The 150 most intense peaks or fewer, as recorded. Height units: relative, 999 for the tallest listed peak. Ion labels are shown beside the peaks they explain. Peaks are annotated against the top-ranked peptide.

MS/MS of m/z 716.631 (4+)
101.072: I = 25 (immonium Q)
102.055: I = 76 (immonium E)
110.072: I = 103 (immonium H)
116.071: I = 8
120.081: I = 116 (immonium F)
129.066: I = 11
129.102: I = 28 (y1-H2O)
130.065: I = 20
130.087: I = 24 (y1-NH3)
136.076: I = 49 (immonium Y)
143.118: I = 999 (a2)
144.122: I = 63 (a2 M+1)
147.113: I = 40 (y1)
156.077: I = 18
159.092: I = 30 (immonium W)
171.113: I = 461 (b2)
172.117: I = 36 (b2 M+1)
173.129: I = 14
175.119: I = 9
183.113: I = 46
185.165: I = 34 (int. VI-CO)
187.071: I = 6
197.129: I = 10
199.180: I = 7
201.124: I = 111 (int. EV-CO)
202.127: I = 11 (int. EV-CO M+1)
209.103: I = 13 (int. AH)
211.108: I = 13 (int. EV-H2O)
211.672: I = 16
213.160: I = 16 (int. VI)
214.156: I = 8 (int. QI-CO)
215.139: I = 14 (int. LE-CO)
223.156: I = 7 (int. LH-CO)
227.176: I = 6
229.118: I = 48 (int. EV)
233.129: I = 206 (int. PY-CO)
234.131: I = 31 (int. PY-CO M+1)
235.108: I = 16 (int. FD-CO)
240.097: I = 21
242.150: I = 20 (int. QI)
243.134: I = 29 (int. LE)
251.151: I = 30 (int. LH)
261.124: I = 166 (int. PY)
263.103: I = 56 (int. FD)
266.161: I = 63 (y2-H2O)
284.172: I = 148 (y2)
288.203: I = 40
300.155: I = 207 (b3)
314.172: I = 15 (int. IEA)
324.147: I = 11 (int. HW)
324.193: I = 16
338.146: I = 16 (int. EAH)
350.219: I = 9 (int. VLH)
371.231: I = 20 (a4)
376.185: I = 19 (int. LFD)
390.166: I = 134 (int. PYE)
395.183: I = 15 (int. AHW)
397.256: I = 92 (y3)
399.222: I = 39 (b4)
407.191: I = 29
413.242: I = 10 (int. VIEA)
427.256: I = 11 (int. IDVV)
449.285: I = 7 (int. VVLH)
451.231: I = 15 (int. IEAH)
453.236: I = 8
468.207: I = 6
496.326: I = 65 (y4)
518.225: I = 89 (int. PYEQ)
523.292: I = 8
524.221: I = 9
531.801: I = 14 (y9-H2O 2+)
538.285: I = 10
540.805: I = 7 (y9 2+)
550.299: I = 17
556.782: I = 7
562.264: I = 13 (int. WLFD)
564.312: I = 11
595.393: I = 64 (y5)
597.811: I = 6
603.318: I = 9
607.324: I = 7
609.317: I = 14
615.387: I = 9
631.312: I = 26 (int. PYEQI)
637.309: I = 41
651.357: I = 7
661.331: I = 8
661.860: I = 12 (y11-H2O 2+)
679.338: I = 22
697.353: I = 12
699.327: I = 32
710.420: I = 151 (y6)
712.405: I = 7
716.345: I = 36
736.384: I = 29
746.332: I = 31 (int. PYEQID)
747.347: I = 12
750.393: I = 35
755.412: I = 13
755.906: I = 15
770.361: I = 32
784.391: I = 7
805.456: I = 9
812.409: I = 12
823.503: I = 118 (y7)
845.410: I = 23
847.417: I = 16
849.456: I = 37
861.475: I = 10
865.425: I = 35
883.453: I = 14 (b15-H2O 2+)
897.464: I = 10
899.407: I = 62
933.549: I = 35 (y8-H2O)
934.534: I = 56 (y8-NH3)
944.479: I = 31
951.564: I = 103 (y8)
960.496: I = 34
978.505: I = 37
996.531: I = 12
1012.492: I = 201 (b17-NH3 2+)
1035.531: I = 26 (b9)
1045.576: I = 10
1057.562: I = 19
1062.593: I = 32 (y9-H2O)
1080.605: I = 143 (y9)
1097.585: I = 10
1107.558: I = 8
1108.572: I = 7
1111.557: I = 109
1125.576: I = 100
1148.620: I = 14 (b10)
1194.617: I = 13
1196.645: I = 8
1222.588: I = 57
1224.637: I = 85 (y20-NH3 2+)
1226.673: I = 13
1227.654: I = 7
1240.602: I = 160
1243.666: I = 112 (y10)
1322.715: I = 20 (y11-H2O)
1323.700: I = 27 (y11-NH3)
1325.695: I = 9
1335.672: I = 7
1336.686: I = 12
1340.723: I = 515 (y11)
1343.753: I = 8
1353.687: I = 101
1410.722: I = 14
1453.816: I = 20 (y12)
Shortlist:
1) GLEVIEAHWLFDIPYEQIDVVLHK [99%]
Modifications: none; Molecular formula: C136H203N31O37; Calculated monoisotopic mass: 2862.4956 Da; Explained intensity: 77%; Bond coverage: 17 of 23; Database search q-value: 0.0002; From protein: 1-deoxy-D-xylulose 5-phosphate reductoisomerase (dxr, O31753); Organism: Bacillus subtilis; Observed mass: 2862.495 Da; Residues whose order the peaks leave open: G1-L2, I5-W9, F11-D12

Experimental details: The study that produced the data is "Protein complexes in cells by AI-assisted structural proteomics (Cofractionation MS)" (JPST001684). The biological source of the sample is Bacillus subtilis subsp. subtilis str. 168. The sample: strain: 168. For digestion, trypsin was used. Tandem mass spectra were obtained on Q Exactive.